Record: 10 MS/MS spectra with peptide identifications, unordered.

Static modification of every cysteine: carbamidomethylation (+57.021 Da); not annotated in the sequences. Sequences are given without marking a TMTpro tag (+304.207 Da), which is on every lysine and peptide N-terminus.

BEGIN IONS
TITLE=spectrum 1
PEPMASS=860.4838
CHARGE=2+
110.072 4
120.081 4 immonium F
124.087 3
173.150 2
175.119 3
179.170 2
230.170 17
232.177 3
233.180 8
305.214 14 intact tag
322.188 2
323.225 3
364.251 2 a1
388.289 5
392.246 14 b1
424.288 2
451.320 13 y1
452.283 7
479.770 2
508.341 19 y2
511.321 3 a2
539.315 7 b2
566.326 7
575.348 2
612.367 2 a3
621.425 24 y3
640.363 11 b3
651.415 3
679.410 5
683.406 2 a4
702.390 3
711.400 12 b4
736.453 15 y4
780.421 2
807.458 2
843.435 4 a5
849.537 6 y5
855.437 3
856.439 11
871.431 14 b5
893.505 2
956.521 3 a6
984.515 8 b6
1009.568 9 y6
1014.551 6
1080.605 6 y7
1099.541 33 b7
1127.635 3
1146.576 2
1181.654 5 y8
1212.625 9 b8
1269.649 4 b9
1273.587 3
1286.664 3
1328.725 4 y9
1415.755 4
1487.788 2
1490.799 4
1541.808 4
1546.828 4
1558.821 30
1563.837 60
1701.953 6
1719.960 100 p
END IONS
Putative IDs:
- SFTACIDLGK	confident

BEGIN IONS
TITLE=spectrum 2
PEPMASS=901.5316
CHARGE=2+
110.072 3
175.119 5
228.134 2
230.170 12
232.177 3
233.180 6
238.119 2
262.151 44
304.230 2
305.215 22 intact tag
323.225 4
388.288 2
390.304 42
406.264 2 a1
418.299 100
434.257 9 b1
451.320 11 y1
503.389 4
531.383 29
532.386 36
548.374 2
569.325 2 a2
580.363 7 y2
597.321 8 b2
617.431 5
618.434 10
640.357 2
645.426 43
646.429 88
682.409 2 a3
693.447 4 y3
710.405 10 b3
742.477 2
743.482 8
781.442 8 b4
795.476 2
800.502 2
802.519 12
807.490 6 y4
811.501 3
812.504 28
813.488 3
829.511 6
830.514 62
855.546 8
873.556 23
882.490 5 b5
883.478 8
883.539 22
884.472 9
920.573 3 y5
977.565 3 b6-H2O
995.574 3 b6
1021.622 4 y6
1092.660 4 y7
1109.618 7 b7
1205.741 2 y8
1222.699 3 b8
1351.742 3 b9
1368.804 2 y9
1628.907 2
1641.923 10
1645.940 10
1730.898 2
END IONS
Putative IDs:
- EYLATLNIEK	probable

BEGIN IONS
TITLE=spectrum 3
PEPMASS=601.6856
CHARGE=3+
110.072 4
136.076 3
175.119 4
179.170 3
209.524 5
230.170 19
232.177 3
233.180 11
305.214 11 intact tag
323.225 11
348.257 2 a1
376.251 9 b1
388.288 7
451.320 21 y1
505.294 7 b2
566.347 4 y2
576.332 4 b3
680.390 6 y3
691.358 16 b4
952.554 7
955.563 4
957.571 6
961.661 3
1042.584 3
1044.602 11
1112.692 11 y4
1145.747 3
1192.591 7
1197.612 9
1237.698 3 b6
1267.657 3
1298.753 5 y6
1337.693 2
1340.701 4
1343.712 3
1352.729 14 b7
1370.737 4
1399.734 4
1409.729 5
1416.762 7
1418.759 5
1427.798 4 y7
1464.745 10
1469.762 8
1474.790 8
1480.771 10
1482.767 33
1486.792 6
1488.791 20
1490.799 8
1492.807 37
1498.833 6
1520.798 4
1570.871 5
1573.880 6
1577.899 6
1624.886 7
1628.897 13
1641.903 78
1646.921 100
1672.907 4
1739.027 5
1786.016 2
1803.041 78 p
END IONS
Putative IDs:
- AEADKNDK	probable

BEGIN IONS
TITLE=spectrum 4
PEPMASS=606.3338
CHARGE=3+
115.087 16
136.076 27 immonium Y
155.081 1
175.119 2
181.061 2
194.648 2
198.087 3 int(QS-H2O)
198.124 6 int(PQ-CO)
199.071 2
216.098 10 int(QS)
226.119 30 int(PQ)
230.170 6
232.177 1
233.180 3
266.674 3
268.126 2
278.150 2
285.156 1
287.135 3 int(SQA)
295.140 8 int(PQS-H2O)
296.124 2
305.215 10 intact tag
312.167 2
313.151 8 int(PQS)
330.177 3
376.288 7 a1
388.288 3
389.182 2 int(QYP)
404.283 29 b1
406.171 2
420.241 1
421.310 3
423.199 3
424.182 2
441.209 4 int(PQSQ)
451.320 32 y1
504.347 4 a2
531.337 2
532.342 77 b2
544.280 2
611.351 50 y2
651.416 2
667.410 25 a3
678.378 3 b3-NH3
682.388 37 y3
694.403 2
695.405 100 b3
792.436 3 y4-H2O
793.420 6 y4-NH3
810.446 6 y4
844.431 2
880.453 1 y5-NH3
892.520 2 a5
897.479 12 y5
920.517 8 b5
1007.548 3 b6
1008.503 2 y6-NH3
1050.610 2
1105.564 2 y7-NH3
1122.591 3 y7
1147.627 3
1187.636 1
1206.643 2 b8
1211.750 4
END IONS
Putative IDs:
- VQYPQSQACK	confident

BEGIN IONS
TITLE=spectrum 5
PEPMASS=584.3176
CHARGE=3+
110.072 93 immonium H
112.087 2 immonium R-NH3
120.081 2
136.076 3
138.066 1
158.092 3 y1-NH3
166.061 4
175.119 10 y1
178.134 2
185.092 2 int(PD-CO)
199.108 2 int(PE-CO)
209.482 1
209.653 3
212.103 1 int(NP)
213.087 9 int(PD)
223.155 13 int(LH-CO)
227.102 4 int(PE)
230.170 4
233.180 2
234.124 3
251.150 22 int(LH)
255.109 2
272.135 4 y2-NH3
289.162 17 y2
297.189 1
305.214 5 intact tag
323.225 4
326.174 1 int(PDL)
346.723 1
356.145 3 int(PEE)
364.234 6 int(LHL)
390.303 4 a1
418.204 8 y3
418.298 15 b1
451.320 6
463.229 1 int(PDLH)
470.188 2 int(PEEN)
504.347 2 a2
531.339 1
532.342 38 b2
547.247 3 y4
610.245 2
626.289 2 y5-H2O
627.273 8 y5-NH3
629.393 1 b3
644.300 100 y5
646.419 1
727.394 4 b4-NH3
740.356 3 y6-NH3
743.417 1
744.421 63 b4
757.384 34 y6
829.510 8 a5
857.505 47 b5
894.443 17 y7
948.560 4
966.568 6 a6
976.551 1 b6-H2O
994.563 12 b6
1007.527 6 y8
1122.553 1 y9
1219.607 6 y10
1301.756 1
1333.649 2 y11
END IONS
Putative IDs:
- LNPDLHLPEENR	confident

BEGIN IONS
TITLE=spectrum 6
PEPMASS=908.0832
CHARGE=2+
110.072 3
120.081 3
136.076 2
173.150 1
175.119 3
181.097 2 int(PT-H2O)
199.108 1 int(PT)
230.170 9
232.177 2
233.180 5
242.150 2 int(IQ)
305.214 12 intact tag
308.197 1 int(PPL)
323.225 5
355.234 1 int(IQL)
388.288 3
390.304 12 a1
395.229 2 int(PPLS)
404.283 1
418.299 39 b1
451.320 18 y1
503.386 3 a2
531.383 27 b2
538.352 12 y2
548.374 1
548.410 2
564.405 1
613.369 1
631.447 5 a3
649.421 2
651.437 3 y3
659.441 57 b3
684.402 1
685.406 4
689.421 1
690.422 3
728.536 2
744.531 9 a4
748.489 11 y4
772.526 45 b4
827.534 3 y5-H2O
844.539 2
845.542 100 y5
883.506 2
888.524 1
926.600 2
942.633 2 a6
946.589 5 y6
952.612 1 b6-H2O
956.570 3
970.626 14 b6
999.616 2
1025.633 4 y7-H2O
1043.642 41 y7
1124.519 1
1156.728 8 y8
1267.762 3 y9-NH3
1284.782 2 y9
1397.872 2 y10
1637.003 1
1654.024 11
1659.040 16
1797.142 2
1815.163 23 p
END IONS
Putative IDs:
- LIQLPTPPLSK	confident

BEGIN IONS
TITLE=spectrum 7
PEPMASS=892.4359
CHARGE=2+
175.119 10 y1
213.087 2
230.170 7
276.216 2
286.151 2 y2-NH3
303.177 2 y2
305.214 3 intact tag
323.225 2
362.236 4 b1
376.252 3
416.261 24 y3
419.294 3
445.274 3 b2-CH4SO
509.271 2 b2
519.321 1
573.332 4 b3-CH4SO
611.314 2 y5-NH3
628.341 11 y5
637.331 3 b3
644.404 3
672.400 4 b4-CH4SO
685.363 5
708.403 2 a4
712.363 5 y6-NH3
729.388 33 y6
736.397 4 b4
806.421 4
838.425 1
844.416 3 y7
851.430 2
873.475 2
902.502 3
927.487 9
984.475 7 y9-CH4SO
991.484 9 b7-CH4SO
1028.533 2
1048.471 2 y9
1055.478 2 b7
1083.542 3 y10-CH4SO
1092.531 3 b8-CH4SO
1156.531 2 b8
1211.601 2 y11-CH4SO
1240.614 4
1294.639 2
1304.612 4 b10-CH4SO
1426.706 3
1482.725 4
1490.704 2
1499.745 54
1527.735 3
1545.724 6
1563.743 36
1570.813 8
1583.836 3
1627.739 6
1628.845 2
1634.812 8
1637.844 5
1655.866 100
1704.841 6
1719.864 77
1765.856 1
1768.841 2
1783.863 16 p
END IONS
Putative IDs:
- GM(ox)QVGM(ox)DTPDIQR	confident

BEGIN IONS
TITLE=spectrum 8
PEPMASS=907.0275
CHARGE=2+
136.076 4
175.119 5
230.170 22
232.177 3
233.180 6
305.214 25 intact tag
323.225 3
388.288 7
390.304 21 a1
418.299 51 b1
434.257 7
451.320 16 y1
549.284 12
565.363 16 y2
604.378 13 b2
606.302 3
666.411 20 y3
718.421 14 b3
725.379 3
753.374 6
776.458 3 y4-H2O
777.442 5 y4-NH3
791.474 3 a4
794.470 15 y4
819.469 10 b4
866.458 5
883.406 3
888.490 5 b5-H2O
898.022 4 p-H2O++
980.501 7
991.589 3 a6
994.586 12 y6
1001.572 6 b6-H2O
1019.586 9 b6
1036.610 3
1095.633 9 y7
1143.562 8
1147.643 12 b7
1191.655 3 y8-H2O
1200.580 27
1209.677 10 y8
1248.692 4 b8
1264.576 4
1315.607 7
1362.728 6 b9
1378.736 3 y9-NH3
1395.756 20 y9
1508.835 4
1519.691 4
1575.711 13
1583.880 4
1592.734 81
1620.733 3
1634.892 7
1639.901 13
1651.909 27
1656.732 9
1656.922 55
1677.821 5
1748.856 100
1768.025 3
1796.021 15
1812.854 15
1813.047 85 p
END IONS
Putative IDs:
- IWNTSLQTNK	confident

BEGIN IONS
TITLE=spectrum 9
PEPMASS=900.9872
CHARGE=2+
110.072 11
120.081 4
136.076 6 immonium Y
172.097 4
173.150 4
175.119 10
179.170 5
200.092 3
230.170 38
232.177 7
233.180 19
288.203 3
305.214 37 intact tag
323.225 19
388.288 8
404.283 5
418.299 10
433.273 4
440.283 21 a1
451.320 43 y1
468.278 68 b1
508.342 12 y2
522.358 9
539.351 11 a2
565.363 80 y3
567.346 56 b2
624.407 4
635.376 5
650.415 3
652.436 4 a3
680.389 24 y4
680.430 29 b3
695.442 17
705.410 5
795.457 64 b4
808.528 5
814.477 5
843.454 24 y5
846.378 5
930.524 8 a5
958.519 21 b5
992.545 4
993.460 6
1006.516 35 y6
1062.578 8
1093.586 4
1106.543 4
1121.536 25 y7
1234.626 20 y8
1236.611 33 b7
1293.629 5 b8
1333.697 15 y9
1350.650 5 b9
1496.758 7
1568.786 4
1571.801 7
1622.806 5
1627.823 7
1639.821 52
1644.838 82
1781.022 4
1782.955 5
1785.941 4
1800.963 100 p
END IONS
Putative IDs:
- YVIDYYDGGK	confident

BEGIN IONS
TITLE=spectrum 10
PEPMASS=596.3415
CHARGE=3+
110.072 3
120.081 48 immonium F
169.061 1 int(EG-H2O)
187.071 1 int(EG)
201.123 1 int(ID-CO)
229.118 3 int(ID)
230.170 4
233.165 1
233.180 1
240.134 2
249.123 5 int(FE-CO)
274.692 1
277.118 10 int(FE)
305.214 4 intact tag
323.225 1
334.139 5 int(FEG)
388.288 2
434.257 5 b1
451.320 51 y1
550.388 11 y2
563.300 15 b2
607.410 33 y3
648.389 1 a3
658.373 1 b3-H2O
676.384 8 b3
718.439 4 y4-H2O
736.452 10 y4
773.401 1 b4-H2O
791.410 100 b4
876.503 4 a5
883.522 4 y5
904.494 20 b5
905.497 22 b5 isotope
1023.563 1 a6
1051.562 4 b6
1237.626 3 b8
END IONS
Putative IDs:
- EEIDIFEGVK	confident

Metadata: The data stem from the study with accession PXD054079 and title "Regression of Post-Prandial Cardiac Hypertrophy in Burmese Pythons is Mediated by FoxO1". Sample origin: Python bivittatus. enzyme=trypsin. Data were collected on Q Exactive HF-X. Peaks come from MaxQuant's processed lists, in which most multiply charged fragments are given as 1+.